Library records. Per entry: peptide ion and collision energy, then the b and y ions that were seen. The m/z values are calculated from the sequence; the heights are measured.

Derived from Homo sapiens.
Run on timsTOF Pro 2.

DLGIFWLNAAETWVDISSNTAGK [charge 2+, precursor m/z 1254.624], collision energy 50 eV
1663.792: 136 = y16; 1616.811: 309 = b14;
1549.749: 654 = y15; 1517.742: 481 = b13;
1478.712: 407 = y14; 1407.675: 568 = y13;
1331.663: 444 = b12; 1278.632: 580 = y12;
1230.615: 605 = b11; 1177.585: 309 = y11;
1101.573: 691 = b10; 1030.536: 506 = b9;
991.505: 716 = y10; 959.499: 457 = b8;
892.437: 271 = y9; 845.456: 333 = b7;
777.410: 123 = y8; 732.372: 420 = b6;
664.326: 383 = y7; 577.294: 1000 = y6;
546.292: 136 = b5; 490.262: 605 = y5;
399.224: 383 = b4; 376.219: 346 = y4;
286.140: 593 = b3

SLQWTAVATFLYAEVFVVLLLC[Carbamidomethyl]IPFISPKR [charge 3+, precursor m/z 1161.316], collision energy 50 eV
1484.343: 629 = y26^2; 1433.819: 742 = y25^2;
1348.766: 532 = y23^2; 1313.247: 339 = y22^2;
1132.647: 387 = y19^2; 857.452: 629 = b8;
844.504: 355 = y7; 786.414: 468 = b7;
687.346: 726 = b6; 616.309: 161 = b5;
515.261: 161 = b4; 329.182: 1000 = b3

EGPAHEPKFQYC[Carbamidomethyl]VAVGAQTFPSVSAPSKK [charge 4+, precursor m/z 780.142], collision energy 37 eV
1347.727: 133 = y13; 1313.670: 547 = y24^2;
1284.601: 147 = b11; 1148.631: 147 = y11;
1047.583: 267 = y10; 985.465: 573 = b18^2;
921.436: 333 = b17^2; 900.515: 760 = y9;
885.917: 720 = b16^2; 857.406: 533 = b15^2;
807.872: 360 = b14^2; 803.462: 280 = y8;
772.354: 960 = b13^2; 718.315: 307 = b7;
716.430: 293 = y7; 621.263: 854 = b6;
617.362: 907 = y6; 561.272: 640 = b10^2;
530.330: 747 = y5; 524.295: 520 = y10^2;
492.220: 453 = b5; 459.293: 586 = y4;
450.761: 1000 = y9^2; 355.161: 600 = b4

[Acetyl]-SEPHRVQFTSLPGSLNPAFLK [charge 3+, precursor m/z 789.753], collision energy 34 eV
1324.664: 230 = b11; 1243.704: 416 = y12;
1211.580: 230 = b10; 1156.672: 106 = y11;
1124.548: 97 = b9; 1055.084: 301 = y19^2;
1043.588: 221 = y10; 946.536: 389 = y9;
876.432: 425 = b7; 802.482: 212 = y7;
748.374: 336 = b6; 689.398: 203 = y6;
662.836: 496 = b11^2; 606.294: 363 = b10^2;
578.840: 212 = y11^2; 562.778: 195 = b9^2;
522.298: 1000 = y10^2; 512.254: 407 = b8^2;
493.204: 513 = b4; 438.720: 221 = b7^2